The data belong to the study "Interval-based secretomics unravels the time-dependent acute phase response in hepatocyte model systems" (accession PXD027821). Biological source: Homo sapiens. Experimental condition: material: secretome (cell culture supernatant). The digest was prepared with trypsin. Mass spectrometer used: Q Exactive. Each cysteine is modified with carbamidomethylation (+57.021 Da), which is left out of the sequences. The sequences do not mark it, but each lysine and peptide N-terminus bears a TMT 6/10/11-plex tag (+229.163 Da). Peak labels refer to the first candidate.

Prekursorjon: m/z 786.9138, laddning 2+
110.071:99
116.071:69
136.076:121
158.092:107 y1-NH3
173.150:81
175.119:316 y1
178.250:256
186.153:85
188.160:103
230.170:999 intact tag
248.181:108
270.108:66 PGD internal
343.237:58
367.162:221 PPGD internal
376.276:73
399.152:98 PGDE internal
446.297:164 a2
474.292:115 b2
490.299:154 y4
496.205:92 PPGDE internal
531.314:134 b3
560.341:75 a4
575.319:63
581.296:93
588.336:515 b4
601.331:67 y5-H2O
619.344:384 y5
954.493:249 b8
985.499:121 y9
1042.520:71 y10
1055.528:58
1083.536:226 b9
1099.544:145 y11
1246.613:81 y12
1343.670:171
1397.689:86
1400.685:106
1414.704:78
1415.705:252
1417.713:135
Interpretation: PFGGPPGDELTTR - 0.99
PTMs: only the fixed ones
Calculated mass: 1571.8147 Da
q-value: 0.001
Source protein: ARF GTPase-activating protein GIT1 (GIT1, Q9Y2X7)
Location: 518-530
Taxon: Homo sapiens
Precursor neutral mass: 1571.813 Da